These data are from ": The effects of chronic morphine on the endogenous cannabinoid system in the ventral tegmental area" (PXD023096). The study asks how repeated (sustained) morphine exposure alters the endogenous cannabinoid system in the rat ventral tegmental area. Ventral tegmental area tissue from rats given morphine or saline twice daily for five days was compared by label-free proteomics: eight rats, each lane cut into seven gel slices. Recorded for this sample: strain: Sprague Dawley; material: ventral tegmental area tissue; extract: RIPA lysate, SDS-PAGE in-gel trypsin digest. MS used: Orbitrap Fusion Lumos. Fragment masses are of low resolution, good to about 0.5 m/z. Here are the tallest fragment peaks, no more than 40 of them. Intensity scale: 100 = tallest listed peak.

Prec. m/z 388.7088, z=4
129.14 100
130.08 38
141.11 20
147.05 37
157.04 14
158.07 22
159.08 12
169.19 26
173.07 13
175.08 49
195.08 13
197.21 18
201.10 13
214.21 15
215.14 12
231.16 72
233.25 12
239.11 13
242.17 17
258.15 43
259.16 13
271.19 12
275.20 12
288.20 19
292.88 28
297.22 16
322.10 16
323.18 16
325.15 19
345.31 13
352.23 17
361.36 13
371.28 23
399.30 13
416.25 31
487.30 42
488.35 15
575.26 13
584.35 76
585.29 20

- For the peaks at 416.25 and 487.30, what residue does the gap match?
  The separation is 71.05, consistent with alanine (A) at residue mass 71.04.

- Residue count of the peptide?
  It contains 13 residues.

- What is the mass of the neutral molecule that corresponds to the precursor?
  The m/z less the proton mass (1.00728), all multiplied by 4, is 1550.806 Da.

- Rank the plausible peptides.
  M(ox)LQQEGKHPAQLR
Reliability: 99%

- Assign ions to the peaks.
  [(175.08, "y1"), (288.20, "y2"), (416.25, "y3"), (487.30, "y4"), (584.35, "y5"), (361.36, "y6²⁺"), (352.23, "b6²⁺"), (158.07, "y1-NH3"), (271.19, "y2-NH3"), (488.35, "y4+i"), (585.29, "y5+i")]

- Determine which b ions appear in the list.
  b6.